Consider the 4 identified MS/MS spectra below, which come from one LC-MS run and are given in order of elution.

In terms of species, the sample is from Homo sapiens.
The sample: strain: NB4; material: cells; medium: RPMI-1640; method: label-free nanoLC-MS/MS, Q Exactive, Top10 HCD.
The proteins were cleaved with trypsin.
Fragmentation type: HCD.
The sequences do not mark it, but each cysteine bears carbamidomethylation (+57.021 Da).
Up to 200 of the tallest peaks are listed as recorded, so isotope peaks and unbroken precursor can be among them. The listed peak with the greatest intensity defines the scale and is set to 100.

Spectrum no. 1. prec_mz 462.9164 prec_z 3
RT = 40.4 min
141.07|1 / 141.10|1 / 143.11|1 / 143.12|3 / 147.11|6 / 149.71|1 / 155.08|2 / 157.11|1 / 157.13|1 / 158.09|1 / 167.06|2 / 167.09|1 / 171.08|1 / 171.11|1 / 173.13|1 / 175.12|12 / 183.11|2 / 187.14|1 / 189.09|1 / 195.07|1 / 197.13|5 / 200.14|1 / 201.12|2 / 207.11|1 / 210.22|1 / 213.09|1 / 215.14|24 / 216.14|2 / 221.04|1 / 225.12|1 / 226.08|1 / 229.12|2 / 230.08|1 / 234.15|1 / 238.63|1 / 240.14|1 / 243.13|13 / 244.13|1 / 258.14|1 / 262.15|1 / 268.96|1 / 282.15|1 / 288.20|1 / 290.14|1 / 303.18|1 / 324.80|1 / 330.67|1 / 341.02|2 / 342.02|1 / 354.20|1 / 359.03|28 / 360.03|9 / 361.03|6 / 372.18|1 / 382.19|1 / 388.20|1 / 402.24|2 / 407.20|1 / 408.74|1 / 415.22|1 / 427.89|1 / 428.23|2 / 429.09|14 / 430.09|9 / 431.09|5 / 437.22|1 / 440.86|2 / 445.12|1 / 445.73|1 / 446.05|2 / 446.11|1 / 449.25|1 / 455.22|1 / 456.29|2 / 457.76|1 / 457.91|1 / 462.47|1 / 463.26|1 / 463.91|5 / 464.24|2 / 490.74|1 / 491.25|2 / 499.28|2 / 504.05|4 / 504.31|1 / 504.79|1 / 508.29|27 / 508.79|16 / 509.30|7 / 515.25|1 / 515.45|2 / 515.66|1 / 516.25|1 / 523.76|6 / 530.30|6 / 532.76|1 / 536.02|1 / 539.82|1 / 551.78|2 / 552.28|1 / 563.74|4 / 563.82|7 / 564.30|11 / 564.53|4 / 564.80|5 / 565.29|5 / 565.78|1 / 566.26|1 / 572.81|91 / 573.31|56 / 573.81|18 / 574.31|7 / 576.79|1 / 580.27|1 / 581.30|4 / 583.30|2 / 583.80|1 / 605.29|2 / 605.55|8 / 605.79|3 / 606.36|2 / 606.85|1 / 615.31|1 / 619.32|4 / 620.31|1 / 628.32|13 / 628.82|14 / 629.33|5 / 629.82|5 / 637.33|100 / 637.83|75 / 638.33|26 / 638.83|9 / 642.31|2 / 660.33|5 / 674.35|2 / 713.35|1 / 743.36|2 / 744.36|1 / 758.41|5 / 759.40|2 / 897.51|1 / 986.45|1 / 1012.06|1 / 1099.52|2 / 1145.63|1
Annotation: 175.12: y_1+ +R, 288.20: y_2+ +L, 402.24: y_3+ +N, 530.30: y_4+ +Q, 758.41: y_6+ +EV, 457.76: y_7++ +R, 508.29: y_8++ +T, 572.81: y_9++ +E, 637.33: y_10++ +E, 243.13: b_2+ +LE, 372.18: b_3+ +E, 157.11: y_1-H2O+, 158.09: y_1-NH3+, 449.25: y_7-NH3++, 499.28: y_8-H2O++, 564.30: y_9-NH3++, 628.32: y_10-H2O++, 225.12: b_2-H2O+, 215.14: a_2+, 201.12: internal EV-CO, 229.12: internal EV, 216.14: a_2+ isotope, 508.79: y_8++ isotope, 564.80: y_9-NH3++ isotope, 565.29: y_9-NH3++ 2nd isotope, 573.31: y_9++ isotope, 573.81: y_9++ 2nd isotope, 574.31: y_9++ 3rd isotope, 628.82: y_10-H2O++ isotope, 629.33: y_10-H2O++ 2nd isotope, 637.83: y_10++ isotope, 638.33: y_10++ 2nd isotope
Sequences that fit:
  LEETREVQNLR, probability 99%
Modified residues: none | Molecular formula: C57H99N19O21 | Source protein: Splicing factor C9orf78 (C9orf78, Q9NZ63) | Taxon: Homo sapiens

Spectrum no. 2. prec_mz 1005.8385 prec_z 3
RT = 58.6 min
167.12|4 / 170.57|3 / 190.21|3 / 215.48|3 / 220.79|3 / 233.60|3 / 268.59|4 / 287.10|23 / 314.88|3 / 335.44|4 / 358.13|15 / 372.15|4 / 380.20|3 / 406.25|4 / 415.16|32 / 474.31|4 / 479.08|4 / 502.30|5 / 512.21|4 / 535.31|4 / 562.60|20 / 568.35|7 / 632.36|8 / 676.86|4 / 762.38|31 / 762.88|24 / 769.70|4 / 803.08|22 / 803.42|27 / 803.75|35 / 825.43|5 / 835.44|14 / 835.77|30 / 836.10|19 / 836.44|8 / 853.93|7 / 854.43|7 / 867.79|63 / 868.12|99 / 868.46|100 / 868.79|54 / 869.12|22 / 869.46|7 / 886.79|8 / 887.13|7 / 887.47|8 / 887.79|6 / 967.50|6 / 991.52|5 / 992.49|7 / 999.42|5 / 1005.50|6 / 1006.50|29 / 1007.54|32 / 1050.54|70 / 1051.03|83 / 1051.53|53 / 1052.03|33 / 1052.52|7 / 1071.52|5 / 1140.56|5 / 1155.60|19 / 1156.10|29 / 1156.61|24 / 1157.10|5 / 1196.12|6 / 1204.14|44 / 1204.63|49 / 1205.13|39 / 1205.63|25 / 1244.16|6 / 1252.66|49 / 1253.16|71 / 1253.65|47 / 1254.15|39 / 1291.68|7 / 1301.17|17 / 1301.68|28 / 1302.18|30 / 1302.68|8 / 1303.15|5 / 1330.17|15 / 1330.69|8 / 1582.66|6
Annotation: 568.35: y_5+, 676.86: y_14++, 853.93: y_18++, 1050.54: y_22++, 1155.60: y_24++ +PL, 1204.14: y_25++ +P, 1252.66: y_26++ +P, 1301.17: y_27++ +P, 287.10: b_3+ +(carb)-GEG, 358.13: b_4+ +A, 415.16: b_5+ +G, 512.21: b_6+ +P, 502.30: internal PPPPL, 854.43: y_18++ isotope, 1051.03: y_22++ isotope, 1051.53: y_22++ 2nd isotope, 1052.03: y_22++ 3rd isotope, 1156.10: y_24++ isotope, 1204.63: y_25++ isotope, 1205.13: y_25++ 2nd isotope, 1205.63: y_25++ 3rd isotope, 1253.16: y_26++ isotope, 1253.65: y_26++ 2nd isotope, 1254.15: y_26++ 3rd isotope, 1301.68: y_27++ isotope, 1302.18: y_27++ 2nd isotope, 1302.68: y_27++ 3rd isotope
Sequences that fit:
  (carb)-GEGAGPPPPLPPAQPGAEGGGDRGLGDRPAPK, probability 90%
Modified residues: carbamylation on the N-terminus | Molecular formula: C129H203N41O43

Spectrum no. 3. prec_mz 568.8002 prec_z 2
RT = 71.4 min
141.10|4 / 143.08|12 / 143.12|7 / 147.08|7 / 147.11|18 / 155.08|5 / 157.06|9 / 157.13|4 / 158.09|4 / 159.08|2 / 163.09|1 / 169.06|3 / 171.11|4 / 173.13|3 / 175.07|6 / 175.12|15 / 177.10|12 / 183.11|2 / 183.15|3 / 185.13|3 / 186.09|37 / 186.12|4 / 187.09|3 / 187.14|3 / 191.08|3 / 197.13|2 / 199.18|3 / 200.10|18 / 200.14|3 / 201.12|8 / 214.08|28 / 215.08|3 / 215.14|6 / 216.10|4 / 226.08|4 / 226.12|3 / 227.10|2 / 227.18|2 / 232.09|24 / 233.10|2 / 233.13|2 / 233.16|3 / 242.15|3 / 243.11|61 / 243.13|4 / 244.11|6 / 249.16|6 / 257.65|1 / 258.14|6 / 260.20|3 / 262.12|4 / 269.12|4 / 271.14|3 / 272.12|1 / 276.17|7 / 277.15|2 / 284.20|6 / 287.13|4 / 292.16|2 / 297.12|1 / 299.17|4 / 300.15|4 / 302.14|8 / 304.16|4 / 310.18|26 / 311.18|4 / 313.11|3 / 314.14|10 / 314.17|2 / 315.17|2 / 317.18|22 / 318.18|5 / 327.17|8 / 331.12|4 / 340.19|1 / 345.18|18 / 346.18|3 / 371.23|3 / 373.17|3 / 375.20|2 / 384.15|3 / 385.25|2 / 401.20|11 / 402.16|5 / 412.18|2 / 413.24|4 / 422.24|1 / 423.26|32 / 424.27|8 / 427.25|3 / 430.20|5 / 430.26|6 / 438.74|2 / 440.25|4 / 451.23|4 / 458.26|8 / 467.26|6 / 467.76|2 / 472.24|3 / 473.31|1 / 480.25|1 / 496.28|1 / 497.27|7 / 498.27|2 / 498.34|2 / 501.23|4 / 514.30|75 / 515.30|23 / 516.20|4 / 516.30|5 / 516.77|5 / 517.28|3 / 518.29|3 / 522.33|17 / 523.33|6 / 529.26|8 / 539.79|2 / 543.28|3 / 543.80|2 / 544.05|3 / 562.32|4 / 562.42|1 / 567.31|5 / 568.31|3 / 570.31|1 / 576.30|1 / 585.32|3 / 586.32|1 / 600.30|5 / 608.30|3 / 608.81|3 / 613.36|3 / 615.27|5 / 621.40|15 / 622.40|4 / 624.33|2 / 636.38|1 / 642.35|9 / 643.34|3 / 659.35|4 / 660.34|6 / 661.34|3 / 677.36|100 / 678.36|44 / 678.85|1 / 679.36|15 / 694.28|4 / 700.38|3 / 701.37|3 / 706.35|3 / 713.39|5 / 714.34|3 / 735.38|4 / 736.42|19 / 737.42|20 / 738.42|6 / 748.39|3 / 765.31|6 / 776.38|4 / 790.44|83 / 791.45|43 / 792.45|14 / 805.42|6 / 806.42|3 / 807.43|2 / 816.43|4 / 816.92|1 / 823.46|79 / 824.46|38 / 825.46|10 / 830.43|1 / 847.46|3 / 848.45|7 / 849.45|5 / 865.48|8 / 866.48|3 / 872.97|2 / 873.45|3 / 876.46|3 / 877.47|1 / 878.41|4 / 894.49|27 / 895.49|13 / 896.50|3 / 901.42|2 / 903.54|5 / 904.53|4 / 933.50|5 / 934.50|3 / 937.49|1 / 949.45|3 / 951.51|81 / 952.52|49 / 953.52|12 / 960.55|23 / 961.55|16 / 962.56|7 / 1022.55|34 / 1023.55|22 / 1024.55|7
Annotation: 147.11: y_1+ +K, 310.18: y_2+ +Y, 423.26: y_3+ +L, 522.33: y_4+ +V, 621.40: y_5+ +V, 736.42: y_6+ +D, 823.46: y_7+ +S, 894.49: y_8+ +A, 951.51: y_9+ +G, 1022.55: y_10+ +A, 186.09: b_2+ +(carb)-AA, 243.11: b_3+ +G, 314.14: b_4+ +A, 516.20: b_6+ +SD, 615.27: b_7+ +V, 714.34: b_8+ +V, 292.16: y_2-H2O+, 438.74: y_8-H2O++, 933.50: y_9-H2O+, 467.26: y_9-H2O++, 158.09: a_2+, 200.10: internal AGA, 216.10: internal GAS, 287.13: internal AGAS, 302.14: internal SDV, 314.17: internal DVV, 331.12: internal GASD, 373.17: internal ASDV, 401.20: internal SDVV, 427.25: internal DVVL, 187.09: b_2+ isotope, 244.11: b_3+ isotope, 311.18: y_2+ isotope, 424.27: y_3+ isotope, 467.76: y_9-H2O++ isotope, 523.33: y_4+ isotope, 622.40: y_5+ isotope, 824.46: y_7+ isotope, 825.46: y_7+ 2nd isotope, 895.49: y_8+ isotope, 896.50: y_8+ 2nd isotope, 934.50: y_9-H2O+ isotope, 952.52: y_9+ isotope, 953.52: y_9+ 2nd isotope, 1023.55: y_10+ isotope, 1024.55: y_10+ 2nd isotope
Sequences that fit:
  (carb)-AAGASDVVLYK, probability 99%
Modified residues: carbamylation on the N-terminus | Molecular formula: C50H81N13O17 | Source protein: Phenylalanine--tRNA ligase beta subunit (FARSB, Q9NSD9) | Taxon: Homo sapiens

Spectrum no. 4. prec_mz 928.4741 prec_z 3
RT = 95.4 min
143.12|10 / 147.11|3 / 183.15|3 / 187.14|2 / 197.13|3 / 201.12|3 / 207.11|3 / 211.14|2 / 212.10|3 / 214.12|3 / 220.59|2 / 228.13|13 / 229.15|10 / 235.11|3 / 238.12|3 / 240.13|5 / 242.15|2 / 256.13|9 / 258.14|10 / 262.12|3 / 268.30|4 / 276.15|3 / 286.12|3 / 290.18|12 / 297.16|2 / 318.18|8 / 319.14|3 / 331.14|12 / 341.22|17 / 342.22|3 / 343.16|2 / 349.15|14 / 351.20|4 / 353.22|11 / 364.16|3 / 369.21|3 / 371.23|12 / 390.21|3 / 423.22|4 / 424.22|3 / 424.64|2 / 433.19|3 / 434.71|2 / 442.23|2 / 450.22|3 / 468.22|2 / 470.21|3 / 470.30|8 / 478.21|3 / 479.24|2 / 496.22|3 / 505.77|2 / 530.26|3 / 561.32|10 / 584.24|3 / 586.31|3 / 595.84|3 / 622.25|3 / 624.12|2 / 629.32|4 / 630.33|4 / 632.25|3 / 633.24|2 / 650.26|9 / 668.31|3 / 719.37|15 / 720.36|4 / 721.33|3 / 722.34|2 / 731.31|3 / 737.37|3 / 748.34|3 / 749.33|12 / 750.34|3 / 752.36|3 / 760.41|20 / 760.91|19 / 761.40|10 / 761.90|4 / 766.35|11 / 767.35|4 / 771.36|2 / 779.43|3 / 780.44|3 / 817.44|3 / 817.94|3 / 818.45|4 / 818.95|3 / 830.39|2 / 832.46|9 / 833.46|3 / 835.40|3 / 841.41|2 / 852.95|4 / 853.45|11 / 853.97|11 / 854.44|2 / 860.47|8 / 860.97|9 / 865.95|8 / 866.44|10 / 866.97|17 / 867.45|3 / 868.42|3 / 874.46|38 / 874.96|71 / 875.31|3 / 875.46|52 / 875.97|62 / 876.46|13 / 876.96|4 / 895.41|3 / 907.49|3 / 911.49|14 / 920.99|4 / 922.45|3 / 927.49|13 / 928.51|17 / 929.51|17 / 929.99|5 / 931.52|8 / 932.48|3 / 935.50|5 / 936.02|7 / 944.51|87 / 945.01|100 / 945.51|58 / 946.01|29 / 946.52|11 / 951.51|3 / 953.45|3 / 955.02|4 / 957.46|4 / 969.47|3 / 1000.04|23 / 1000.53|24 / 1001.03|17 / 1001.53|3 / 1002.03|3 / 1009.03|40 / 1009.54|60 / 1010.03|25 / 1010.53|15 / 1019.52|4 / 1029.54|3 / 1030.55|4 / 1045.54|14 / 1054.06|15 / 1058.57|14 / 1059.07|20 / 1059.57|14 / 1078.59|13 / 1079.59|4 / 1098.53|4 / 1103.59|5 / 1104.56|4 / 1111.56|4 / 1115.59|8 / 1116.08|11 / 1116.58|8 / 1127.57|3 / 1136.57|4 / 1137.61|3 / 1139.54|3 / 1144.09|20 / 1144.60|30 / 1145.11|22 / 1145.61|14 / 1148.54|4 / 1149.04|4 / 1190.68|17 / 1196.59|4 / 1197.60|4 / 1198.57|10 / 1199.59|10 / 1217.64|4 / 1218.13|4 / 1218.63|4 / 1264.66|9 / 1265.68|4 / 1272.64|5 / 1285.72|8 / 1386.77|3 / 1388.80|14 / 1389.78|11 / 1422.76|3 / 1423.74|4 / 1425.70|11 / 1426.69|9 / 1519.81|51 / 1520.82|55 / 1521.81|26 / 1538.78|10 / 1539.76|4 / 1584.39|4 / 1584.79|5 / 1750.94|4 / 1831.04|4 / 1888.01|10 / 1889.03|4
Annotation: 147.11: y_1+ +K, 276.15: y_2+ +E, 719.37: y_6+, 832.46: y_7+ +L, 931.52: y_8+ +V, 1078.59: y_9+ +F, 1422.76: y_13+, 1519.81: y_14+ +P, 760.41: y_14++, 860.47: y_16++ +SL, 1888.01: y_18+ +PA, 944.51: y_18++, 1009.03: y_19++ +E, 1058.57: y_20++ +V, 1115.59: y_21++ +N, 1144.09: y_22++ +G, 1217.64: y_23++ +F, 262.12: b_3+ +GGF, 349.15: b_4+ +S, 496.22: b_5+ +F, 766.35: b_8+ +GNV, 258.14: y_2-H2O+, 935.50: y_18-H2O++, 1000.04: y_19-H2O++, 331.14: b_4-H2O+, 478.21: b_5-H2O+, 650.26: b_7-NH3+, 748.34: b_8-H2O+, 749.33: b_8-NH3+, 468.22: a_5+, 238.12: internal PAS-H2O, 256.13: internal PAS, 319.14: internal FGN, 343.16: internal NVE, 369.21: internal PASL, 442.23: internal PSASV, 720.36: y_6+ isotope, 760.91: y_14++ isotope, 767.35: b_8+ isotope, 833.46: y_7+ isotope, 860.97: y_16++ isotope, 945.01: y_18++ isotope, 945.51: y_18++ 2nd isotope, 946.01: y_18++ 3rd isotope, 1000.53: y_19-H2O++ isotope, 1009.54: y_19++ isotope, 1010.03: y_19++ 2nd isotope, 1010.53: y_19++ 3rd isotope, 1059.07: y_20++ isotope, 1059.57: y_20++ 2nd isotope, 1079.59: y_9+ isotope, 1144.60: y_22++ isotope, 1145.11: y_22++ 2nd isotope, 1145.61: y_22++ 3rd isotope, 1218.13: y_23++ isotope, 1218.63: y_23++ 2nd isotope, 1520.82: y_14+ isotope, 1521.81: y_14+ 2nd isotope
Sequences that fit:
  GGFSFGNVEPASLPSASVFVLGRTEEK picked at isotope +1, probability 90%
Modified residues: none | Molecular formula: C125H192N32O40 | Source protein: Nuclear pore complex protein Nup153 (NUP153, P49790) | Taxon: Homo sapiens